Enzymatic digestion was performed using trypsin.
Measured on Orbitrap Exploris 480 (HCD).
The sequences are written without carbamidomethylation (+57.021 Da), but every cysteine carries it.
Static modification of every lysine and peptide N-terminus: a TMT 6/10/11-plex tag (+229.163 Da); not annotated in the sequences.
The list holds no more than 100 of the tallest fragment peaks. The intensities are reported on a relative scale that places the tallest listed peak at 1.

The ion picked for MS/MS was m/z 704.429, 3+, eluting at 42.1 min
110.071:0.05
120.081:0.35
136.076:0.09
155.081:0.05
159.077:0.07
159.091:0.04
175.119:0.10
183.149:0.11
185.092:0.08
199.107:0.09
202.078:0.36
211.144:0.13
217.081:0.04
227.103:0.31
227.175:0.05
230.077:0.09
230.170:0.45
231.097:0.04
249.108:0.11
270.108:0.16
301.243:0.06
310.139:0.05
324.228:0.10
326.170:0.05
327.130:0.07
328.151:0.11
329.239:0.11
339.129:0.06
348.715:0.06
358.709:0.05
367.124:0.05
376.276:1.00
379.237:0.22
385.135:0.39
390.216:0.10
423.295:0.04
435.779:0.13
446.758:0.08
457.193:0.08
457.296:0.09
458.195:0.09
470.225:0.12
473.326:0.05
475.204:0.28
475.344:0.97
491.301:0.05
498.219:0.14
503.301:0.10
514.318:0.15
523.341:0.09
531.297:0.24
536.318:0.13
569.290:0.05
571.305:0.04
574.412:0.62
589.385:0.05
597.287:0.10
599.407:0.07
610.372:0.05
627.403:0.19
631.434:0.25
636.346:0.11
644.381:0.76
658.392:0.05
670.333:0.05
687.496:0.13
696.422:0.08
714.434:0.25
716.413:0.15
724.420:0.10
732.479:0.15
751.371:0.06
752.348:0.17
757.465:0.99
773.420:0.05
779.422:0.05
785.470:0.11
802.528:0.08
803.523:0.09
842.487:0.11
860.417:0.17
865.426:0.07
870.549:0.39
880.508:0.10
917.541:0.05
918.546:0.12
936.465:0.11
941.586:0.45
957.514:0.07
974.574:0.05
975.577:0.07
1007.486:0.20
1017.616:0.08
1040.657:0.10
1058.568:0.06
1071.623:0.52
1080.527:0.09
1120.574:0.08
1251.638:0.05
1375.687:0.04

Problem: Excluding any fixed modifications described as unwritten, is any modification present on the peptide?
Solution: No, none.

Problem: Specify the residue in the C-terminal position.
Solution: K, lysine.

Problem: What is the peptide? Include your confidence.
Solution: TAEIILAVPGDDIVVK
Estimated probability: 99%

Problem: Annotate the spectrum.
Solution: [(376.276, "y1"), (475.344, "y2"), (574.412, "y3"), (687.496, "y4"), (802.528, "y5"), (917.541, "y6"), (974.574, "y7"), (1071.623, "y8"), (536.318, "y8++"), (531.297, "b3"), (644.381, "b4"), (757.465, "b5"), (870.549, "b6"), (941.586, "b7"), (1040.657, "b8"), (503.301, "a3"), (155.081, "PG internal"), (227.175, "II internal"), (270.108, "PGD internal"), (385.135, "PGDD internal"), (498.219, "PGDDI internal"), (597.287, "PGDDIV internal"), (230.170, "tag ion")]
Further peaks fit a co-eluting peptide: IDSGEEFIIGVNSFK (3+), giving y2 523.341, y3 610.372, y4 724.420, b6 860.417, y6 880.508, b7 1007.486, b8 1120.574